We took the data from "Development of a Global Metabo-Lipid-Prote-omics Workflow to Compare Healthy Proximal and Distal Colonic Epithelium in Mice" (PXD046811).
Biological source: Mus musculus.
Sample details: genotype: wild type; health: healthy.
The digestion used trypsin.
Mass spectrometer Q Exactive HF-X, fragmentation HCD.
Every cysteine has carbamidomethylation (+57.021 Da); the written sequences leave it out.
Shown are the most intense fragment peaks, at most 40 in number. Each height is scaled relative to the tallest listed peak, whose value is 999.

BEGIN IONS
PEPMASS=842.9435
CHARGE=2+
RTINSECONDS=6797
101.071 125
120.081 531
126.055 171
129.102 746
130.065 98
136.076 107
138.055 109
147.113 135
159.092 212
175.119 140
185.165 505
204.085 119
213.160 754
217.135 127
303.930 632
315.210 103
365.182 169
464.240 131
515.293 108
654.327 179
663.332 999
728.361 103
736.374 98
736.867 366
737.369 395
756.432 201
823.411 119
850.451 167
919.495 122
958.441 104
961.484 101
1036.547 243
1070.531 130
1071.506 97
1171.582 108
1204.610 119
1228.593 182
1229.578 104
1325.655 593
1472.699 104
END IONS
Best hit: VIFPGTGYLCLVW[Dioxidation]K, good, 90%
Modified residues: dioxidation on W13
Precursor mass error: +1.8 ppm
Bonds covered: 9 of 13
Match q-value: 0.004
Protein's organism: Mus musculus
Neutral mass: 1683.872 Da
Order not shown by the fragments: V1-I2, G7-Y8, C10-V12
Fragment annotation: 120.081 imm. F | 129.102 y1-H2O+ | 136.076 imm. Y | 147.113 y1+ | 159.092 imm. W | 185.165 a2+ | 213.160 b2+ | 365.182 y2+ | 654.327 y11-H2O++ | 663.332 y11++ | 736.867 y12++ | 737.369 y5+ | 850.451 y6+ | 1070.531 y8+ | 1171.582 y9+ | 1228.593 y10+ | 1325.655 y11+